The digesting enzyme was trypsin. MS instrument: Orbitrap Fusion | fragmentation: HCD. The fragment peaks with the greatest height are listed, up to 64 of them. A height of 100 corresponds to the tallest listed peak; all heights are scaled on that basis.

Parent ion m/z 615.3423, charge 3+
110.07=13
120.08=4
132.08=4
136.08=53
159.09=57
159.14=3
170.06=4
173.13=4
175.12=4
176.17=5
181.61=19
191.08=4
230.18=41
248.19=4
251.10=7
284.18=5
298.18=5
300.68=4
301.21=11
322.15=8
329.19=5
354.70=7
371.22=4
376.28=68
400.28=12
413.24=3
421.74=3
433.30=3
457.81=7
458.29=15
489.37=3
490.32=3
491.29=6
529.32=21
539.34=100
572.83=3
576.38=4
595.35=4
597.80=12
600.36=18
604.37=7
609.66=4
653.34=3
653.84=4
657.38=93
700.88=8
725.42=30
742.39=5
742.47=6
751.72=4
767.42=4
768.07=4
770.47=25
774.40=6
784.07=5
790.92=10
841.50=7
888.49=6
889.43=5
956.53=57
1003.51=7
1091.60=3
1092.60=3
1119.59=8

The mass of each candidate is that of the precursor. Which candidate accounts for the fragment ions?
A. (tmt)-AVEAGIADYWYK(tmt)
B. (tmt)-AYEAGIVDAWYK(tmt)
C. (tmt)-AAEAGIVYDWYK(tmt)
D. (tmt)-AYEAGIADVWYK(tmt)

A fits best. Matches (b and y ions) = 14 for A, 5 for B, 7 for C and 5 for D.

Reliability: 0.99
Fragment annotation: 376.28 = y1, 539.34 = y2, 725.42 = y3, 888.49 = y4, 1003.51 = y5, 301.21 = b1, 400.28 = b2, 529.32 = b3, 600.36 = b4, 657.38 = b5, 770.47 = b6, 841.50 = b7, 956.53 = b8, 1119.59 = b9, 354.70 = y3-NH3++, 742.47 = a6, 1091.60 = a9, 609.66 = parent-NH3+++, 136.08 = imm Y, 159.09 = imm W, 1092.60 = a9 M+1